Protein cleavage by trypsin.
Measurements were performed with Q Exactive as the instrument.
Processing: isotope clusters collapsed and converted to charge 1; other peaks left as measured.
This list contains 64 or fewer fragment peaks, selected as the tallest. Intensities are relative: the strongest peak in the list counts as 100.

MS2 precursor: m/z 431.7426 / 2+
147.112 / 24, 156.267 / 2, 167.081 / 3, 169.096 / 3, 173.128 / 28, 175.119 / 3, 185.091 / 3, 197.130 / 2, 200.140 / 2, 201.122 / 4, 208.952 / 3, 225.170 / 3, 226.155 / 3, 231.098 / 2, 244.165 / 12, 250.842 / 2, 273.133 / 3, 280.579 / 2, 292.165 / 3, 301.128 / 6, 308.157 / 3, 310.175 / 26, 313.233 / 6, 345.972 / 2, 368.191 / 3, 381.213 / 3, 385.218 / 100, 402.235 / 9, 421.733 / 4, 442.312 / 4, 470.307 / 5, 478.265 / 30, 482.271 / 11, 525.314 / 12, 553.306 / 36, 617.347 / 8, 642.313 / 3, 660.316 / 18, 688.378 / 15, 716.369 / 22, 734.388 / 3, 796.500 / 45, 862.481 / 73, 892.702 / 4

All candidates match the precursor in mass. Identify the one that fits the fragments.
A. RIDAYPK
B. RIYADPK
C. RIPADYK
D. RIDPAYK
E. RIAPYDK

(D)
Matches among the b and y ions: 5 for A, 3 for B, 4 for C, 8 for D and 2 for E.

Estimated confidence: 0.95
Annotated peaks:
y1 147.112
y2 310.175
y3 381.213
y4 478.265
b3 385.218
b4 482.271
b5 553.306
b6 716.369
y2-H2O 292.165
b3-NH3 368.191
a5 525.314
a6 688.378
precursor 862.481
int. PA 169.096